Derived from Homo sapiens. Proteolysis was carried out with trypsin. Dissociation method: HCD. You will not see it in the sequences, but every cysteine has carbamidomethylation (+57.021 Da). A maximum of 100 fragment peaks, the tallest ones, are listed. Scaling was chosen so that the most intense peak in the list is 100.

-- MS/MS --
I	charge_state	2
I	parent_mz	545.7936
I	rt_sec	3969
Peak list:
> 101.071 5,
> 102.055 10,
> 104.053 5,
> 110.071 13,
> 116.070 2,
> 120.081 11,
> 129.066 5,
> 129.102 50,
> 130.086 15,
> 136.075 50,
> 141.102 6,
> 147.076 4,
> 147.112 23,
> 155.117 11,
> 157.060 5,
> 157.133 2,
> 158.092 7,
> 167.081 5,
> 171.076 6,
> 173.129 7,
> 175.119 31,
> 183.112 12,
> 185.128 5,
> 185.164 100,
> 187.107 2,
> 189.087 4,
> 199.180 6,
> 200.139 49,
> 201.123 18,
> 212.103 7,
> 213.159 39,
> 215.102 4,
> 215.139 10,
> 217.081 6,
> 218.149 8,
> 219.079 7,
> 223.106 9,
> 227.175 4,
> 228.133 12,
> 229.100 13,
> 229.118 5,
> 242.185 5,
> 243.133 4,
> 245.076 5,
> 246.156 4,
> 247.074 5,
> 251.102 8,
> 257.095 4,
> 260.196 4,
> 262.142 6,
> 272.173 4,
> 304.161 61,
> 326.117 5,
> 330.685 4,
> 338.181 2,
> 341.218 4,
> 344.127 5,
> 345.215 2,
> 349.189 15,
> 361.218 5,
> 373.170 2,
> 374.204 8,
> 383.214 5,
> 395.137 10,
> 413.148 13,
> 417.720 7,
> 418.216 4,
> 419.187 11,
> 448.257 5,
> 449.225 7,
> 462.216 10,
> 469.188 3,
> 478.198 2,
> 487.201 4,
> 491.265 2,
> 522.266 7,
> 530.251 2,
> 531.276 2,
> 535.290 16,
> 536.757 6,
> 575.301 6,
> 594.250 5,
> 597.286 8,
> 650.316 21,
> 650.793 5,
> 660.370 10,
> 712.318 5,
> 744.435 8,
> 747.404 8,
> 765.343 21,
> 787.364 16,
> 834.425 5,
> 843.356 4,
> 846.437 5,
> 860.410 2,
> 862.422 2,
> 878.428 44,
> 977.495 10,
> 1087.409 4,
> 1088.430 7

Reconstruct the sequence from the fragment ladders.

Precursor record: m/z 545.7936 | charge 2+ | neutral mass 1089.573 Da.

y series from the C-terminal end, starting value H2O + H+ (19.018):
y1 147.112: +128.094 = K
y2 218.149: +71.037 = A
y3 349.189: +131.040 = M
y4 448.257: +99.068 = V
y5 535.290: +87.033 = S
y6 650.316: +115.026 = a mass that would fit D
y7 765.343: +115.027 = D
y8 878.428: +113.085 = L/I
y9 977.495: +99.067 = V
Whole peptide (MH+) minus the last y ion: 113.08 = L/I

These singly charged ions give only part of the sequence: LVLD<gap 115.026>SVMAK. L = Leu or Ile.

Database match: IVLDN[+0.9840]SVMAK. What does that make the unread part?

- N[+0.9840]: calculated 115.027, observed 115.026
Total: 1089.574 Da calculated, 1089.573 Da from the precursor.

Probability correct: 0.99
Annotation: {"185.16": "a2", "129.10": "y1-H2O", "200.14": "y2-H2O", "878.43": "y8", "213.16": "b2", "147.11": "y1", "765.34": "y7", "650.32": "y6", "201.12": "y2-NH3", "535.29": "y5", "130.09": "y1-NH3", "349.19": "y3", "977.50": "y9", "218.15": "y2", "448.26": "y4", "104.05": "immonium M", "860.41": "y8-H2O"}